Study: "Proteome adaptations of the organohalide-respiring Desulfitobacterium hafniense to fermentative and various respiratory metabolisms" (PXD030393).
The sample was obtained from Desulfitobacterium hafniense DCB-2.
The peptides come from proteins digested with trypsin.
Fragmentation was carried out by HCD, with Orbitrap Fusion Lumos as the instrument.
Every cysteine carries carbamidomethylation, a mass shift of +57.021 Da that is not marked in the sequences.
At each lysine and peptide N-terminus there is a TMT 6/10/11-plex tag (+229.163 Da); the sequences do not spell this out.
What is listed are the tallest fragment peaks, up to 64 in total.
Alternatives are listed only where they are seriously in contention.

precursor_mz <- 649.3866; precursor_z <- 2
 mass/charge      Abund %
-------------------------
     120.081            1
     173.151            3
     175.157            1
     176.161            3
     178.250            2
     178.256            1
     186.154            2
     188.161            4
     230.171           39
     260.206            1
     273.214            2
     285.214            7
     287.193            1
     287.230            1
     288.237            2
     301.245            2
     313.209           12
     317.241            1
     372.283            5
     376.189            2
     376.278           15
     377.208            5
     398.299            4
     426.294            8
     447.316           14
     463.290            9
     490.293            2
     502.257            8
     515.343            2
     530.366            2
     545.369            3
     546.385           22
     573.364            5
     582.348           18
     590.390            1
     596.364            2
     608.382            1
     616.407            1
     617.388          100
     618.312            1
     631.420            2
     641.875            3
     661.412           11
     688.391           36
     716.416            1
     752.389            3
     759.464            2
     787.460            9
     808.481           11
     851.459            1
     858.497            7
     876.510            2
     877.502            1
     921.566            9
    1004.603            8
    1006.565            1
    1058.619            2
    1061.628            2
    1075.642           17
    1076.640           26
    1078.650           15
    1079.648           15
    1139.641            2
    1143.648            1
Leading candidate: M[Oxidation]LFDVAK, 99%
Mods: oxidation on M1 | Calculated mass: 1296.7517 Da | Mass error: +5.3 ppm | Intensity explained: 59% | Bonds covered: 6 of 6 | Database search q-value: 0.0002 | From protein: Nucleotidyl transferase AbiEii/AbiGii toxin family protein (Dhaf_4654, B8FXQ0) | Taxon: Desulfitobacterium hafniense | Measured neutral mass: 1296.759 Da
Annotation:
* 376.28 = y1
* 447.32 = y2
* 546.39 = y3
* 661.41 = y4
* 808.48 = y5
* 921.57 = y6
* 377.21 = b1
* 490.29 = b2
* 752.39 = b4
* 851.46 = b5
* 426.29 = b2-CH4SO
* 573.36 = b3-CH4SO
* 688.39 = b4-CH4SO
* 787.46 = b5-CH4SO
* 858.50 = b6-CH4SO
* 617.39 = p-CH4SO++
* 120.08 = imm. F
* 230.17 = intact tag